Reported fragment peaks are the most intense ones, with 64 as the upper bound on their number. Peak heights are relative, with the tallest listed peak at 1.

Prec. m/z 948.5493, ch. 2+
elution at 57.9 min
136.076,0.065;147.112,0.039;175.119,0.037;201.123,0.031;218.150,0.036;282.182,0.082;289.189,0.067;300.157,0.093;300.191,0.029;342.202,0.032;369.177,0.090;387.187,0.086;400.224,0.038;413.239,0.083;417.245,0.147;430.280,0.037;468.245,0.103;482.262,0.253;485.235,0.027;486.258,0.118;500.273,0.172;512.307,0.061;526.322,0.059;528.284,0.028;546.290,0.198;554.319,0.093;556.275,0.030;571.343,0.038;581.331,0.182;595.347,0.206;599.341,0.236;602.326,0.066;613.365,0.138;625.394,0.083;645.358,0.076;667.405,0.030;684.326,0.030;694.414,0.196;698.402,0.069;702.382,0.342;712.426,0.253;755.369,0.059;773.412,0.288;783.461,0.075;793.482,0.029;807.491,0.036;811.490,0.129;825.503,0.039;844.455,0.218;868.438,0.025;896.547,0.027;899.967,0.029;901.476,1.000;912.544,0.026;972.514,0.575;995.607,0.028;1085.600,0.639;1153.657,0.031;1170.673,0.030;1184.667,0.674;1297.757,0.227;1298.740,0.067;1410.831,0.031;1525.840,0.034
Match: VSLADLIVLAGAAGVEQAAK (99%)
Modified residues: none
Molecular formula: C84H146N22O27
Theoretical neutral mass: 1895.0728 Da
Matched intensity: 76%
Cleavages seen: 17 of 19
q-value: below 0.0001
Fragment ions:
901.476 y10
1184.667 y13
1085.600 y12
972.514 y11
702.382 y7
773.412 y8
712.426 b7
599.341 b6
1297.757 y14
844.455 y9
546.290 y5
694.414 b7-H2O
581.331 b6-H2O
417.245 y4
811.490 b8
486.258 b5
468.245 b5-H2O
300.157 int(LAD)
387.187 int(SLAD)
413.239 int(LADL)
282.182 b3-H2O
645.358 y6
289.189 y3
147.112 y1
400.224 y4-NH3
571.343 a6
218.150 y2
1525.840 y16
342.202 int(DLI)
201.123 y2-NH3
1410.831 y15
300.191 b3
793.482 b8-H2O
995.607 b10
528.284 y5-H2O

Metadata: The sample was obtained from Burkholderia sp. H5.7(2011). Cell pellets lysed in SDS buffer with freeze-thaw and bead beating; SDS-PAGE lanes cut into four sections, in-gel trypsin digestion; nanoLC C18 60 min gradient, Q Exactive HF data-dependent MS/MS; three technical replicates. The sample: strain: SRS-46; genome: SAMN08567954; material: cells; treatment: untreated (no uranium); dose: 0 µM uranium; time: 1 day; medium: 4 M medium with 0.04% yeast extract. The proteins were cleaved with trypsin.